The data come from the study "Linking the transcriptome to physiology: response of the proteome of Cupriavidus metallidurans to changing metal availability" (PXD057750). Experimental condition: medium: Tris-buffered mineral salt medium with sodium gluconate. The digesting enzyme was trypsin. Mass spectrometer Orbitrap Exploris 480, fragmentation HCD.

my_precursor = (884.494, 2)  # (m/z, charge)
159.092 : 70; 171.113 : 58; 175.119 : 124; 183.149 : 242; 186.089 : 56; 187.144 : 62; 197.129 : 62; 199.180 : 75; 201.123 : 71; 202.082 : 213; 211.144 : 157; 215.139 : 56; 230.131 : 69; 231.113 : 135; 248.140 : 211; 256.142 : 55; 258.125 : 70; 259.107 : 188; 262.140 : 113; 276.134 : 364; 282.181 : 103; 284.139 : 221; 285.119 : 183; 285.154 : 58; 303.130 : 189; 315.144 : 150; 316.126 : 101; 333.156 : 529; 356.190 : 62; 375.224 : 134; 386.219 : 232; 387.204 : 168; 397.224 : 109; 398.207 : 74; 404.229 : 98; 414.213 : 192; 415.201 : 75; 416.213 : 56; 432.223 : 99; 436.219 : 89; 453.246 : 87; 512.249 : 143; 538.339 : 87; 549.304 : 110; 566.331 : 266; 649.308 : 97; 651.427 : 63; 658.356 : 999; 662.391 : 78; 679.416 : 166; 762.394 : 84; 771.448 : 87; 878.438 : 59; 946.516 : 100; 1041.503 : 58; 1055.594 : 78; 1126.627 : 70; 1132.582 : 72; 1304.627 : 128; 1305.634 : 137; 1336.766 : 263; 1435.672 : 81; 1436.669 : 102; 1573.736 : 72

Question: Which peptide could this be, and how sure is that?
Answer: {"QFGVPLAGNLIPWIDK": 0.99}

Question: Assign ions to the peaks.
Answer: 658.36 y5, 333.16 b3, 276.13 b2, 566.33 int PLAGNL, 1336.77 y12, 183.15 int PL-CO, 284.14 int PW, 248.14 a2, 414.21 b4-H2O, 259.11 b2-NH3, 211.14 int PL, 315.14 b3-H2O, 512.25 b5-NH3, 375.22 y3, 262.14 y2, 397.22 int IPW, 282.18 int PLA, 316.13 b3-NH3, 432.22 b4, 404.23 a4, 453.25 int PLAGN, 771.45 y6, 1055.59 y9, 415.20 b4-NH3, 159.09 immonium W, 1126.63 y10, 258.13 b2-H2O, 197.13 int VP, 356.19 int LAGN, 285.15 int GNL, 256.14 int PW-CO

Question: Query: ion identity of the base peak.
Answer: m/z 658.356 is identified as y5, representing the last 5 residues (PWIDK), charge 1+.

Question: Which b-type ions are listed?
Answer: b2, b3 and b4.